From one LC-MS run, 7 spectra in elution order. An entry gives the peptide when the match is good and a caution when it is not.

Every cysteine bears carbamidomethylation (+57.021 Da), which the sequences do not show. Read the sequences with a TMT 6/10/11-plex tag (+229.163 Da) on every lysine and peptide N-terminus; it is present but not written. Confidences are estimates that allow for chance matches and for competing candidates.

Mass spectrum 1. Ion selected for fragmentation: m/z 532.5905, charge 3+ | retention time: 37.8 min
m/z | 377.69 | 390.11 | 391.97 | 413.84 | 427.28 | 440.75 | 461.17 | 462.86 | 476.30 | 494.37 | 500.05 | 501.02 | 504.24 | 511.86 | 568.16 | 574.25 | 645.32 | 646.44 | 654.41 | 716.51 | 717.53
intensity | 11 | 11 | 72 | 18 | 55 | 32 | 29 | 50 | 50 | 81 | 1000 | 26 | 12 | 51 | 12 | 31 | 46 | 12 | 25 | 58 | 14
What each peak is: 440.75: b5^2+ | 461.17: y4 | 462.86: b7-98^2+ | 476.30: b6^2+ | 500.05: precursor-98^3+ | 511.86: b7^2+ | 574.25: y5 | 645.32: y6 | 646.44: y6 iso1
Plausible peptides:
- SMS(+79.97)HQAAIASQR 0.50
- S(+79.97)MSHQAAIASQR 0.45
Same sequence; the site is what is uncertain.

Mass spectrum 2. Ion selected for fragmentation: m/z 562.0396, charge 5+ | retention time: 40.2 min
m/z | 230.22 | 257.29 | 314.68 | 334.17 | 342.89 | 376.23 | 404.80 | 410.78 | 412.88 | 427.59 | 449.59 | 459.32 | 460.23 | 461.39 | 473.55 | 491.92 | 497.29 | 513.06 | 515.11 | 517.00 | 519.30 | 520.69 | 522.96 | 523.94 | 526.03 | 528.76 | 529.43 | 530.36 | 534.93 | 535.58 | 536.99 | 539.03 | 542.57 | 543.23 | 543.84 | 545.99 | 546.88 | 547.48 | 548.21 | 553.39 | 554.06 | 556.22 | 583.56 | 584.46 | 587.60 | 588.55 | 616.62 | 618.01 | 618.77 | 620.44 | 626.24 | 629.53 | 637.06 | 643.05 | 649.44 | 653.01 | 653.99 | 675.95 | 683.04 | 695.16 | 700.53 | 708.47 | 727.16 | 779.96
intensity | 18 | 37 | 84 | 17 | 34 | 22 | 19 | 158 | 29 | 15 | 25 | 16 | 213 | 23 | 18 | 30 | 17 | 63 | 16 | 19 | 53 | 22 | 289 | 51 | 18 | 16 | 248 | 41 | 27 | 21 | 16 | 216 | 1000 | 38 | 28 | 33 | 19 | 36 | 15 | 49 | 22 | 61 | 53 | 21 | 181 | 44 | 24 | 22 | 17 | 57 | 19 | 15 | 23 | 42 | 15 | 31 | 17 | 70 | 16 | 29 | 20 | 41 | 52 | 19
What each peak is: 314.68: y3^2+ | 376.23: y1 | 412.88: b6-98^2+ | 460.23: b2 | 461.39: b2 iso1 | 519.30: a3 | 529.43: b3-18 | 530.36: b3-18 iso1 | 534.93: b8-98^2+ | 542.57: precursor-98^5+
Plausible peptides:
- DDSHS(+79.97)AEDS(+79.97)EDEKDDHK 0.70
- DDS(+79.97)HSAEDS(+79.97)EDEKDDHK 0.25
Same sequence; the site is what is uncertain.

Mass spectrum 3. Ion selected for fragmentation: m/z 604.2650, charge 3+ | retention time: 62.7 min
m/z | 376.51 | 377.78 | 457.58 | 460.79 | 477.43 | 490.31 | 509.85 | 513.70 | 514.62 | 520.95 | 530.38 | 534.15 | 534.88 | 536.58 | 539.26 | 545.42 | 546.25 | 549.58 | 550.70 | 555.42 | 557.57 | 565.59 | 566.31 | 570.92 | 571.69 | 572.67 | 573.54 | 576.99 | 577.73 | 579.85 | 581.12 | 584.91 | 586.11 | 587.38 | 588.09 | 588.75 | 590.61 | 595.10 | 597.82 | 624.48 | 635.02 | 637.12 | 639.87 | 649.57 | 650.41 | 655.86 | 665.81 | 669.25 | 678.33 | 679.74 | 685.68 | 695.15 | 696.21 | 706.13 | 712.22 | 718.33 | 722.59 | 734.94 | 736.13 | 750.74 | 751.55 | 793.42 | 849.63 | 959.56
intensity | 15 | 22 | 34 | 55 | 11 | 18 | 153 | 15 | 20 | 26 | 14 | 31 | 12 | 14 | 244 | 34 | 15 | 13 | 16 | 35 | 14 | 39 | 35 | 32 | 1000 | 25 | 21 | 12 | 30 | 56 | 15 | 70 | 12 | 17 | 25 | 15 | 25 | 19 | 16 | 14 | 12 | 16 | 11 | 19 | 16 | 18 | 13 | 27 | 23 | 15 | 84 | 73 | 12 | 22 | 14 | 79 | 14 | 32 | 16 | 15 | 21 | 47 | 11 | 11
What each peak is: 377.78: y6^2+ | 460.79: y8-98^2+ | 509.85: y8^2+ | 545.42: y9^2+ | 571.69: precursor-98^3+ | 577.73: b8^2+ | 793.42: b5
Plausible peptides:
- VPS(+79.97)EAPS(+79.97)PM(+15.99)PTHR 0.85
- VPS(+79.97)EAPSPM(+15.99)PT(+79.97)HR 0.05
Same sequence; the site is what is uncertain.

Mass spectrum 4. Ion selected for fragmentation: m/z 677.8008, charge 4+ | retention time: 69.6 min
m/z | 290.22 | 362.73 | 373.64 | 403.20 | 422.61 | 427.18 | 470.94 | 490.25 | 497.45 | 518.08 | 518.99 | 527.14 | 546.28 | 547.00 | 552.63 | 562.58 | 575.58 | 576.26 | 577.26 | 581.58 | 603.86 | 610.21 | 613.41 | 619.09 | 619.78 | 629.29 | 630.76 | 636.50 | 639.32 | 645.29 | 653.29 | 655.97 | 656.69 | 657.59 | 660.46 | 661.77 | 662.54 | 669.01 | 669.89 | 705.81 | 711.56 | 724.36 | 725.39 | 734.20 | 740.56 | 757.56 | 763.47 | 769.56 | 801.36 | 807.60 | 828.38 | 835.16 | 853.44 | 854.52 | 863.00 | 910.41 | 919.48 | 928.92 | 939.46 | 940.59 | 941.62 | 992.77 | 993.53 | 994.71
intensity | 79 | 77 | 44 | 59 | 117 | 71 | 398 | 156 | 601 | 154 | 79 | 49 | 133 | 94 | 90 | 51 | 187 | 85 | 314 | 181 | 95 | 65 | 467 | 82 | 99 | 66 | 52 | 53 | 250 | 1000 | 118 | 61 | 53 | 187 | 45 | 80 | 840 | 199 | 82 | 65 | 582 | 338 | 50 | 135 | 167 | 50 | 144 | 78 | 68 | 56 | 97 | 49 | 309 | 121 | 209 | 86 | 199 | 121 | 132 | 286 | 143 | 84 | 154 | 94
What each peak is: 290.22: y2 | 362.73: y6^2+ | 403.20: y3 | 490.25: y4 | 577.26: y5 | 636.50: b4 | 662.54: b18^3+ | 711.56: b19^3+ | 724.36: y6 | 725.39: y6 iso1 | 740.56: b20^3+ | 828.38: b15^2+ | 853.44: y7 | 854.52: y7 iso1 | 863.00: b16-18^2+ | 919.48: b17-18^2+
Plausible peptides:
- AS(+79.97)PALGSGHHDGSGDSLEM(+15.99)SSLDR 0.40
- ASPALGS(+79.97)GHHDGSGDSLEM(+15.99)SSLDR 0.25
- ASPALGSGHHDGS(+79.97)GDSLEM(+15.99)SSLDR 0.15
- ASPALGSGHHDGSGDS(+79.97)LEM(+15.99)SSLDR 0.15
Same sequence; the site is what is uncertain.

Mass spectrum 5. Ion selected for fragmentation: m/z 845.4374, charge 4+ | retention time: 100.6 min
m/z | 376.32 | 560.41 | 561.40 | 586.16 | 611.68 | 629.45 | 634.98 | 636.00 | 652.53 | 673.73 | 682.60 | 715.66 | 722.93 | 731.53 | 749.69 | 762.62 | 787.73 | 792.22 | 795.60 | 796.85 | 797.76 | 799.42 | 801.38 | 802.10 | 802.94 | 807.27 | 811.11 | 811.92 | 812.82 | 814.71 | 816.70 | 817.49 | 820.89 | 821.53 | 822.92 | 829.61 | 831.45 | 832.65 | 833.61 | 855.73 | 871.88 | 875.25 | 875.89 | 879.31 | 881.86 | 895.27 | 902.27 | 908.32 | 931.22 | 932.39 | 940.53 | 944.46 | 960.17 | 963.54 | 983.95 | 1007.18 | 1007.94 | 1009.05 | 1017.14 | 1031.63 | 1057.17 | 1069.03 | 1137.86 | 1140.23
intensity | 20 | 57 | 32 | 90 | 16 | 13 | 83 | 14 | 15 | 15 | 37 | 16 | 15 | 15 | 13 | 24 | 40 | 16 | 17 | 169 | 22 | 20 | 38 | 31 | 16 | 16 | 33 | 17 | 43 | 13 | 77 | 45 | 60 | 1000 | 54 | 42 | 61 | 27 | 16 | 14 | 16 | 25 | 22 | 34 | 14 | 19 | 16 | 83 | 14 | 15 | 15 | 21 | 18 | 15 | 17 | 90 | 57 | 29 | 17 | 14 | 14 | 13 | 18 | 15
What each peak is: 376.32: y1 | 560.41: y3 | 586.16: y7-98^2+ or y6^2+ | 634.98: y7^2+ | 682.60: b9^2+ | 1007.18: b16-98^2+
Plausible peptides:
- DKTESVTSGPLS(+79.97)PEGSPSKS(+79.97)PSK 0.40
- DKTESVTSGPLSPEGS(+79.97)PSKS(+79.97)PSK 0.30
- DKTESVTS(+79.97)GPLSPEGSPSKS(+79.97)PSK 0.05
Same sequence; the site is what is uncertain.

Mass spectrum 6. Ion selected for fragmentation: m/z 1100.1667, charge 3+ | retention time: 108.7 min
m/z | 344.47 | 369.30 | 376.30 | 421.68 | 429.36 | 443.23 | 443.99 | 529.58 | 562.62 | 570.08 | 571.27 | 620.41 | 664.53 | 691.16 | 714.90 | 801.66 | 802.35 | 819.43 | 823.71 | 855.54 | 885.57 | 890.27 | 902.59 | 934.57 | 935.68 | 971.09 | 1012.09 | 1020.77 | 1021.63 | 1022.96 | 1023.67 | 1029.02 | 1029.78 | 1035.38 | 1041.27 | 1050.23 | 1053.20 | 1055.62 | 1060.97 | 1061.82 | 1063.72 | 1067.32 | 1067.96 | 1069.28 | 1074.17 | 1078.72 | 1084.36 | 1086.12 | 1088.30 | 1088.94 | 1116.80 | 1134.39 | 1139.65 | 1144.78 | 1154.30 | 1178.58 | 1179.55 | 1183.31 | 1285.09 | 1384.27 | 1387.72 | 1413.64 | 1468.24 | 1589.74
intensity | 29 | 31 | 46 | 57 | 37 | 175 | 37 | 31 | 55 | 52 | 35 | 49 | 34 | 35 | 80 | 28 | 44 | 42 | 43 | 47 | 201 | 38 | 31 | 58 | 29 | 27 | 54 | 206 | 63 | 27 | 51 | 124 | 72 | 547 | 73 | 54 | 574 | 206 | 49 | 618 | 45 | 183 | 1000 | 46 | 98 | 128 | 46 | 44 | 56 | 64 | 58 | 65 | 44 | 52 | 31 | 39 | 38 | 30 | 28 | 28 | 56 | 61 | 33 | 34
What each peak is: 344.47: b1 | 376.30: y1 | 429.36: a2 | 443.23: b4^2+ | 570.08: b7^2+ | 819.43: y5 | 855.54: b12^2+ | 885.57: b4 | 890.27: b13-98^2+ | 934.57: y6 | 935.68: y6 iso1 | 1012.09: b15-98^2+ | 1060.97: b15^2+ | 1067.96: precursor-98^3+ | 1134.39: b17-98^2+ | 1178.58: y8 | 1183.31: b17^2+ | 1589.74: y11
Plausible peptides:
- NLAKPGVTSTS(+79.97)DS(+79.97)EDEDDQEGEK 0.30
- NLAKPGVTS(+79.97)TSDS(+79.97)EDEDDQEGEK 0.25
- NLAKPGVTST(+79.97)SDS(+79.97)EDEDDQEGEK 0.20
- NLAKPGVTS(+79.97)TS(+79.97)DSEDEDDQEGEK 0.05
Same sequence; the site is what is uncertain.

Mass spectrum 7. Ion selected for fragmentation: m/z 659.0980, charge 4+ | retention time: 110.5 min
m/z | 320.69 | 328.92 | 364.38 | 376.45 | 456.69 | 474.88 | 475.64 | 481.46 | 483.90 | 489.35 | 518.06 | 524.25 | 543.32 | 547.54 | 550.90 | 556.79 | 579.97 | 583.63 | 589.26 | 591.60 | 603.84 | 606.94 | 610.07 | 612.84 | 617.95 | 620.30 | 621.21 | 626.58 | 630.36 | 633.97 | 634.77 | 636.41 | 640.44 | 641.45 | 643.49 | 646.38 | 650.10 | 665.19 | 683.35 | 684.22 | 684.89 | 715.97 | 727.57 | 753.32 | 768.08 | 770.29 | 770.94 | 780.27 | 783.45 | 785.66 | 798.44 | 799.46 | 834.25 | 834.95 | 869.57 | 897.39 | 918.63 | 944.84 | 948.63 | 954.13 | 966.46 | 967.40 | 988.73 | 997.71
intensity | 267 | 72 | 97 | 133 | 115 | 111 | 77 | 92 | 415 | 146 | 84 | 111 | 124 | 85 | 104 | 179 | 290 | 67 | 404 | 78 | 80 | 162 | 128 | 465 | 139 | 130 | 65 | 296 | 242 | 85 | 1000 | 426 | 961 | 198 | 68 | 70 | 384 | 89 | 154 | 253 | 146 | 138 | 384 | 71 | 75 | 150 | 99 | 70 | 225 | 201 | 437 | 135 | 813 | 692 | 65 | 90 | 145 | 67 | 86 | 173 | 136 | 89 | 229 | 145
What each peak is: 364.38: y7^2+ | 483.90: y10^2+ | 543.32: y5 | 579.97: y15^3+ | 617.95: y16^3+ | 633.97: y13^2+ | 634.77: precursor-98^4+ | 640.44: y6 | 641.45: y6 iso1 | 727.57: y7 | 783.45: b5 | 785.66: b11-98^2+ | 798.44: y8 | 834.25: b12-98^2+ or b11^2+ | 897.39: b6 | 918.63: b13^2+ | 948.63: b15-98^2+ or y10-18 | 954.13: b14^2+ | 966.46: y10 | 967.40: y10 iso1 | 988.73: b15-18^2+ | 997.71: b15^2+
Plausible peptides:
- SAS(+79.97)DINLKGDQPAASPGPTLR 0.80
- S(+79.97)ASDINLKGDQPAASPGPTLR 0.20
Same sequence; the site is what is uncertain.

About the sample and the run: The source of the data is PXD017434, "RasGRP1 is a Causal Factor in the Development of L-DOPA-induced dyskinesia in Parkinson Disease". Taxonomy: Mus musculus. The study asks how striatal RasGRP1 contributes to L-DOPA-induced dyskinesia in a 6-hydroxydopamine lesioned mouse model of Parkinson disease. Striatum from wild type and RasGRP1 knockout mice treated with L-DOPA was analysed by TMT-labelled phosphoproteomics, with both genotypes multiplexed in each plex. Striatum lysed in RIPA, acetone precipitated, reduced/alkylated, trypsin digested, TMT labelled and pooled; phosphopeptides enriched with Fe-NTA; nanoLC on PepMap C18 (240 min gradient), Orbitrap Fusion SPS-MS3. Conditions of this sample: material: striatum; treatment: L-DOPA; extract: phosphopeptide enrichment (Fe-NTA). Proteins were cut into peptides with trypsin. Setup: Orbitrap Fusion, CID. Low-resolution MS/MS; allow 0.5 m/z on fragment masses.